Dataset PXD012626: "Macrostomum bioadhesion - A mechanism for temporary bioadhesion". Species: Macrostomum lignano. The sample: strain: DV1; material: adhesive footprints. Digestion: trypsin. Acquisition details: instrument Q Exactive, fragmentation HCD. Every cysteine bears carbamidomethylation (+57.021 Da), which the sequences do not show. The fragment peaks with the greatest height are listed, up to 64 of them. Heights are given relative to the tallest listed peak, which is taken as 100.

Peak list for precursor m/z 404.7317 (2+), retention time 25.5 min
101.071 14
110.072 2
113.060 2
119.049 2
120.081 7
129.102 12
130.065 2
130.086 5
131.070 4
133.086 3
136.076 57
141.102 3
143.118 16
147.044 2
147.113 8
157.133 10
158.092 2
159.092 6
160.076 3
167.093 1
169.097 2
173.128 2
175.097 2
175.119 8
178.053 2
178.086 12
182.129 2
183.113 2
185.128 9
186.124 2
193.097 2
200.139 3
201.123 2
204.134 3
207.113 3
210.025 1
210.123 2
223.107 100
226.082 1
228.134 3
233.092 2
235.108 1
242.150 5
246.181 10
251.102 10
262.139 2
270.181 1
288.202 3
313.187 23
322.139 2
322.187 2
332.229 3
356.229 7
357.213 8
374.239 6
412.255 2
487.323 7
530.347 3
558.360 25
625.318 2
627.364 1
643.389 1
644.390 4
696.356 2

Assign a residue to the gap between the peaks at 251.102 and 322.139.
It works out to 71.037, which fits alanine (A) (residue mass 71.037).

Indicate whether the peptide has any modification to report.
No, nothing to report.

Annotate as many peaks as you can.
101.071 -> imm. Q, 129.102 -> y1-H2O, 130.086 -> y1-NH3, 136.076 -> imm. Y, 147.113 -> y1, 157.133 -> internal AI-CO, 185.128 -> internal AI, 200.139 -> internal QV-CO, 207.113 -> internal YA-CO, 223.107 -> a2, 228.134 -> internal QV, 233.092 -> b2-H2O, 235.108 -> internal YA, 242.150 -> internal IQ, 246.181 -> y2, 251.102 -> b2, 313.187 -> internal AIQ, 322.139 -> b3, 356.229 -> y3-H2O, 357.213 -> y3-NH3, 374.239 -> y3, 412.255 -> internal AIQV, 487.323 -> y4, 558.360 -> y5

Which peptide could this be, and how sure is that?
SYAIQVK
How sure: 95%
Next best: nothing close

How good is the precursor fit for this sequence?
The expected m/z is 404.7318, making the error -0.3 ppm.

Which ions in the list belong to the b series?
b2 and b3.

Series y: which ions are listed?
y1, y2, y3, y4 and y5.